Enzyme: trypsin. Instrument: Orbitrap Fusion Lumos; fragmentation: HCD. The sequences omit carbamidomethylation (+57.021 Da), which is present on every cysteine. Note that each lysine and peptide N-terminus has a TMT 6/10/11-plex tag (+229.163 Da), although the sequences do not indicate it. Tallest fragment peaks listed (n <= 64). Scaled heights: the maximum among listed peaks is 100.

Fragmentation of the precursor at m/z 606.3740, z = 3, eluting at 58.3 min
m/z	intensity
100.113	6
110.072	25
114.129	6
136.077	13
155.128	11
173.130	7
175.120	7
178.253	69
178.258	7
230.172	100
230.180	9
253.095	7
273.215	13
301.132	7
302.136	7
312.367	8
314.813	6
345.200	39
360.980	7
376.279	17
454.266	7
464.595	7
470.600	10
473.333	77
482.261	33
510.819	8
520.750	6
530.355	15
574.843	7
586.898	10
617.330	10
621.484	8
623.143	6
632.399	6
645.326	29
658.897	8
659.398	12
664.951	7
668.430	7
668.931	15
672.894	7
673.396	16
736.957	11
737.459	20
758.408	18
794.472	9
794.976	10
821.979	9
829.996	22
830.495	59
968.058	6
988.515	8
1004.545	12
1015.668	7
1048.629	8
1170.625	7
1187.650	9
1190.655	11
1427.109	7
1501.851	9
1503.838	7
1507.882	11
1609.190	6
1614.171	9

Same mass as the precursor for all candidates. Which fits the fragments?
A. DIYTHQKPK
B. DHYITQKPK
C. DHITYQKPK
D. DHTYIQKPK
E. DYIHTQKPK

Candidate B, DHYITQKPK.

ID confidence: secure
Peak labels: 376.279 [y1 +K], 473.333 [y2 +P], 530.355 [y5++ +TQK], 586.898 [y6++ +I], 668.430 [y7++ +Y], 736.957 [y8++ +H], 345.200 [b1 +D], 482.261 [b2 +H], 645.326 [b3 +Y], 758.408 [b4 +I], 672.894 [b7++ +TQK], 454.266 [a2], 617.330 [a3], 110.072 [Imm-H], 136.077 [Imm-Y], 230.172 [cleaved tag]